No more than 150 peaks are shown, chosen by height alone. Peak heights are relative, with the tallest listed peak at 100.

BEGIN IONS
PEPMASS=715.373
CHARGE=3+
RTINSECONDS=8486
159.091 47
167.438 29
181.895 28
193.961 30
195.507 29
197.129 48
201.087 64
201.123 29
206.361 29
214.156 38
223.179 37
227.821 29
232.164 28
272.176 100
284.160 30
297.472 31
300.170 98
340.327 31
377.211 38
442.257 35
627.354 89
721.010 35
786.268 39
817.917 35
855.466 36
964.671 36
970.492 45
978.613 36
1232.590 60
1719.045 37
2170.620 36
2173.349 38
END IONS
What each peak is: y3 at 377.211, y5 at 627.354, y7 at 855.466, y8 at 970.492, y10 at 1232.590, b2 at 300.170, a2 at 272.176, imm W at 159.091
Sequence: WLLTVAEVDFDEVHLTTR
Confidence: 90%
Calculated monoisotopic mass: 2143.0950 Da; Bond coverage: 6 of 17; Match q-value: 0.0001; Species: Sparus aurata

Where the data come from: The sample was taken from Sparus aurata. Proteins were digested with trypsin. The peptides were measured on Q Exactive.